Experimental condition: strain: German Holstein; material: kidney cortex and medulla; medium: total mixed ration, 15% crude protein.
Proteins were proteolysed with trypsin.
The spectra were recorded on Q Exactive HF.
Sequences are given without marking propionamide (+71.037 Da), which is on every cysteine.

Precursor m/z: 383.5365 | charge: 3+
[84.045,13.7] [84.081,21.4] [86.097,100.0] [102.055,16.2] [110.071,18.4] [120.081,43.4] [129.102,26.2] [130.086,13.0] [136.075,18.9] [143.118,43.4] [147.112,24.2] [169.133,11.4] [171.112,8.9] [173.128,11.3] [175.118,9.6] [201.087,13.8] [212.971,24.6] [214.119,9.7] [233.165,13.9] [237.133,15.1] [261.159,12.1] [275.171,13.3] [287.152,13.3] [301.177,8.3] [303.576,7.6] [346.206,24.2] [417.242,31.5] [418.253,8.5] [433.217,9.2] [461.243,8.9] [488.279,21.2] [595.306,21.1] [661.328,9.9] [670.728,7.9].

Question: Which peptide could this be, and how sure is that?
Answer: FIAEEAAAAGAK, probability 0.99

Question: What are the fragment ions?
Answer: 147.112 = y1, 275.171 = y3, 346.206 = y4, 417.242 = y5, 488.279 = y6, 261.159 = b2, 461.243 = b4, 661.328 = b6, 129.102 = y1-H2O, 130.086 = y1-NH3, 233.165 = a2, 201.087 = int. AE, 214.119 = int. AAA, 84.045 = imm(E-H2O), 84.081 = imm(K-NH3), 86.097 = imm(L/I), 102.055 = imm(E), 120.081 = imm(F)